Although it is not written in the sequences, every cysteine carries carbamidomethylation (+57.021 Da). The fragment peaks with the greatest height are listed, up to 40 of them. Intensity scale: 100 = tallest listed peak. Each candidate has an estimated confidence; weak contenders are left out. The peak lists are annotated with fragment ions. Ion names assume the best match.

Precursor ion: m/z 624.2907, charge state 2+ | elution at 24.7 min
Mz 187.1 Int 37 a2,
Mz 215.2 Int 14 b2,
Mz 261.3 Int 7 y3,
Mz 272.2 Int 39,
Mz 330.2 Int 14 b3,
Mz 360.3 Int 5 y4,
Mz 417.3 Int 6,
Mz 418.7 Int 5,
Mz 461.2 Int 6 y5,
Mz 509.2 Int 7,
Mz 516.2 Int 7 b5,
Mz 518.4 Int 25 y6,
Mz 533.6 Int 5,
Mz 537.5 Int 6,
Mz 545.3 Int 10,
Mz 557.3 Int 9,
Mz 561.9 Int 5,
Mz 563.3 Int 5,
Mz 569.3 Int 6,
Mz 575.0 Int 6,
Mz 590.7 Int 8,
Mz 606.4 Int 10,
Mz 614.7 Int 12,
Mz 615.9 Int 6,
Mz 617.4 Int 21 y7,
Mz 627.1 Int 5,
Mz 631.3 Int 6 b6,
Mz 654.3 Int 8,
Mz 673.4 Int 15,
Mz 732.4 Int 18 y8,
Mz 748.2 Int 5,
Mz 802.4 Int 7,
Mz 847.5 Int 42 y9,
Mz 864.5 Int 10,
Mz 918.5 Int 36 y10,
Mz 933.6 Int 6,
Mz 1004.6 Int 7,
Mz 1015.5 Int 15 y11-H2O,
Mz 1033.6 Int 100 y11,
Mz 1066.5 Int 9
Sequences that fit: {"DVDADDVGTVGGK": "secure, 99%"}
Formula: C50H82N14O23
Precursor error: -0.7 ppm
Matched intensity: 62%
Bond coverage: 9 of 12
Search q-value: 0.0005

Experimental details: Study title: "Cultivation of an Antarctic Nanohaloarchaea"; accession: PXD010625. The sample: run type: fraction series; organism: Candidatus Nanohaloarchaeum antarcticus with Halorubrum lacusprofundi (enrichment co-culture); material: cells (whole cell protein extract); extract: SDS-PAGE gel slice, in-gel trypsin digest; fraction: gel slice 175-315 kDa. Digestion enzyme: trypsin. MS used: Orbitrap Fusion Lumos. MS2 resolution: low (0.5 m/z tolerance).